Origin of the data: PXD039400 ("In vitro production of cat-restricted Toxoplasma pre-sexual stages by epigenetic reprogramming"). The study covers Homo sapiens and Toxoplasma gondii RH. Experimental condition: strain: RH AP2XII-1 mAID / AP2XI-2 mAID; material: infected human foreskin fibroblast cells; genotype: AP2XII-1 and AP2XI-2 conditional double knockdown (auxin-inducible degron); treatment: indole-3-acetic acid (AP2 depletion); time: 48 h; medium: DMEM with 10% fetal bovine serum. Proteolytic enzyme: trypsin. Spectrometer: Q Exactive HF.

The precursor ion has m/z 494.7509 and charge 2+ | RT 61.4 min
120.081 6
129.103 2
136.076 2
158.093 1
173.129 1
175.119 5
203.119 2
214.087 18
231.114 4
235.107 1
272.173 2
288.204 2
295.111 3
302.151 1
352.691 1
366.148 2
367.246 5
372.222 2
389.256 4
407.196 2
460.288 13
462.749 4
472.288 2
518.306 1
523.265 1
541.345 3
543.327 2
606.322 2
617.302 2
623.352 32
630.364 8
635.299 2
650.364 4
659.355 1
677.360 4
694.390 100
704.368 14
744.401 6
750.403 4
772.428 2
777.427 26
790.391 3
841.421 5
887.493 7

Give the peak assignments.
{"y(1) +R": 175.119, "y(2) +L": 288.204, "y(3) +T": 389.256, "y(4) +A": 460.288, "y(5) +Y": 623.352, "y(6) +A": 694.390, "y(7) +M(+15.99)": 841.421, "b(2) +FM(+15.99)": 295.111, "b(3) +A": 366.148, "y(1)-17": 158.093, "y(3)-17": 372.222, "y(5)-17": 606.322, "y(6)-17": 677.360, "y(7)-64": 777.427, "b(2)-64": 231.114, "b(3)-64": 302.151, "precursor-64^2": 462.749, "int. AY": 235.107, "int. AYAT": 407.196, "immonium F": 120.081, "immonium Y": 136.076}

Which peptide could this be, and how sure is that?
FM(+15.99)AYATLR - secure, 99%